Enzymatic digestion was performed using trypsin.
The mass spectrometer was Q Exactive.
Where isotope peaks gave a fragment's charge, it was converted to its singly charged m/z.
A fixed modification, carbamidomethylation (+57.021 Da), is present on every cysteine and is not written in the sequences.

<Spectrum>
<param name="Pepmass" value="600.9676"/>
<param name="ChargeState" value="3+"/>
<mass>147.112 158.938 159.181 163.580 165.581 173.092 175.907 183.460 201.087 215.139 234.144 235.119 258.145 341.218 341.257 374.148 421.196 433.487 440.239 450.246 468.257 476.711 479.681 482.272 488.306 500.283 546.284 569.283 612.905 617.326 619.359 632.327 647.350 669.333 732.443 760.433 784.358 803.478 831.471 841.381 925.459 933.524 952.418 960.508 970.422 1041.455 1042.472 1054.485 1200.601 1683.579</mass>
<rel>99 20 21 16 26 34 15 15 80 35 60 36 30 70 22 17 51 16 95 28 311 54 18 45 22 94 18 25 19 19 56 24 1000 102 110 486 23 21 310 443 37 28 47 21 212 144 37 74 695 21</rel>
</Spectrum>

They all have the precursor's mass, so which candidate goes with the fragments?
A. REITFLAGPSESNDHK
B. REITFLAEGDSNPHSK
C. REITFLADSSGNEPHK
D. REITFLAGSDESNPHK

Best fit: B
Tally of matched b and y ions: 7 for A, 14 for B, 7 for C and 7 for D.

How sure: 0.99
Explained peaks:
m/z 647.350: b5
m/z 760.433: b6
m/z 841.381: y8
m/z 468.257: y4
m/z 831.471: b7
m/z 970.422: y9
m/z 1041.455: y10
m/z 732.443: a6
m/z 669.333: y6
m/z 147.112: y1
m/z 500.283: b4
m/z 201.087: int AE
m/z 234.144: y2
m/z 619.359: a5
m/z 476.711: y9-H2O++
m/z 421.196: y8++
m/z 952.418: y9-H2O
m/z 482.272: b4-H2O
m/z 235.119: int PH
m/z 215.139: int IT
m/z 173.092: int AE-CO
m/z 450.246: y4-H2O
m/z 784.358: y7
m/z 803.478: a7
m/z 960.508: b8